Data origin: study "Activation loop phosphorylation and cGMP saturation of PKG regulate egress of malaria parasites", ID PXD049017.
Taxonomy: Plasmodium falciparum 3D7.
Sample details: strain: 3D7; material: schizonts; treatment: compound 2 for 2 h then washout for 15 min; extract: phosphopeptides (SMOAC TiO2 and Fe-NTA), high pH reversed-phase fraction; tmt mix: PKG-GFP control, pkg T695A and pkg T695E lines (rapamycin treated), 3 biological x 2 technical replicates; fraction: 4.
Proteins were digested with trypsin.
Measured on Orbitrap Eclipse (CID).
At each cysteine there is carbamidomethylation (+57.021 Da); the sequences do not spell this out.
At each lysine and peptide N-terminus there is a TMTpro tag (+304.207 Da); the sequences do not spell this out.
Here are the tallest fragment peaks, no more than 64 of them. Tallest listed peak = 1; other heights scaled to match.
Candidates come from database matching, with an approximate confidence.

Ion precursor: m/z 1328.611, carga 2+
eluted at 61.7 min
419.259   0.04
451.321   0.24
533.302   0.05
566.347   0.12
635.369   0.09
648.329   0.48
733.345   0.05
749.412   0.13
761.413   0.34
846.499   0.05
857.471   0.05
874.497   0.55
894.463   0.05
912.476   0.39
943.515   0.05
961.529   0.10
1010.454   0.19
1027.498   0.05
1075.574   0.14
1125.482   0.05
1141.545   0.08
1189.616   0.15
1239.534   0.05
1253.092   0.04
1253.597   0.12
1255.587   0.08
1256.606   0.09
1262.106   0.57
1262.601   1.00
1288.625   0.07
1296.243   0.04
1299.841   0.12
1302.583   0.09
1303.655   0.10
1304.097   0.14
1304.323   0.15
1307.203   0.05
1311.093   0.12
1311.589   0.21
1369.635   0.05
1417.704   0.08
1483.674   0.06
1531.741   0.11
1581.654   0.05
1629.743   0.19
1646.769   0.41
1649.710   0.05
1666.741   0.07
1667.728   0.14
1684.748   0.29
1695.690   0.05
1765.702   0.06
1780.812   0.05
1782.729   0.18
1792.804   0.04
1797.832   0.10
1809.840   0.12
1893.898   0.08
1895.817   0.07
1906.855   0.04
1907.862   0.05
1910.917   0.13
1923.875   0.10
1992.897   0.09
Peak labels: 451.32 y1 | 566.35 y2 | 733.35 y3 | 1010.45 y5 | 1125.48 y6 | 1239.53 y7 | 1581.65 y10 | 1695.69 y11 | 1782.73 y12 | 1895.82 y13 | 419.26 b1 | 533.30 b2 | 648.33 b3 | 761.41 b4 | 874.50 b5 | 961.53 b6 | 1075.57 b7 | 1189.62 b8 | 1303.66 b9 | 1417.70 b10 | 1531.74 b11 | 1646.77 b12 | 1809.84 b13 | 1923.88 b14 | 635.37 y3-H3PO4 | 749.41 y4-H3PO4 | 912.48 y5-H3PO4 | 1027.50 y6-H3PO4 | 1141.55 y7-H3PO4 | 1255.59 y8-H3PO4 | 1369.64 y9-H3PO4 | 1483.67 y10-H3PO4 | 1684.75 y12-H3PO4 | 1765.70 y12-NH3 | 1797.83 y13-H3PO4 | 1910.92 y14-H3PO4 | 857.47 b5-NH3 | 943.52 b6-H2O | 1629.74 b12-NH3 | 1792.80 b13-NH3 | 1906.86 b14-NH3 | 1992.90 b15-H3PO4 | 846.50 a5 | 1907.86 b14-NH3 M+1
Putative peptide: NNDIISNNNNNDYNS[+79.9663]DK
Estimated confidence: high
Lower-ranked matches: n/a
Mods: phosphorylation on S15
Formula: C93[13C]14H169N28[15N]4O44P
Calculated mass: 2655.2059 Da
Matched intensity: 64%
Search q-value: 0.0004
Measured neutral mass: 2655.207 Da